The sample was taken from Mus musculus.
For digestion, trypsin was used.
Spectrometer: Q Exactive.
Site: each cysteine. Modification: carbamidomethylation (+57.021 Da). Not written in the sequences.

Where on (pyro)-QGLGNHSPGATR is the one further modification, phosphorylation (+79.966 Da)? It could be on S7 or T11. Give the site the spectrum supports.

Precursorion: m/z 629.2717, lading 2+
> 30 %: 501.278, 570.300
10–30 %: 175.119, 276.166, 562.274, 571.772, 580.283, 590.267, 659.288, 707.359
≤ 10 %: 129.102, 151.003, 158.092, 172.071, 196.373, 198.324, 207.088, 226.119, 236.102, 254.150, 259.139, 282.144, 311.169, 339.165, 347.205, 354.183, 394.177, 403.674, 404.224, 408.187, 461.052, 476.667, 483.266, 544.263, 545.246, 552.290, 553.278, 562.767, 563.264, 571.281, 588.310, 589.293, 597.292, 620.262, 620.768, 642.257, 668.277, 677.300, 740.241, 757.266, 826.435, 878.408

The residue carrying it is S7: (pyro)-QGLGNHS(ph)PGATR. S7 fits y2 at 276.166, y4 at 404.224 and y5 at 501.278; the alternative, T11, fails to.

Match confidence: very strong
Peaks accounted for:
501.278	y5
570.300	y6-98
659.288	b7-98
580.283	p-98^2
175.119	y1
707.359	y7-98
590.267	b6
276.166	y2
562.274	a6
282.144	b3
483.266	y5-18
354.183	y7-98^2
545.246	y10^2
339.165	b4
404.224	y4
757.266	b7
158.092	y1-17
259.139	y2-17
347.205	y3
668.277	y6
620.768	p-18^2 isotope
311.169	a4
620.262	p-18^2
254.150	a3
172.071	GN internal
740.241	b7-17
226.119	PGA internal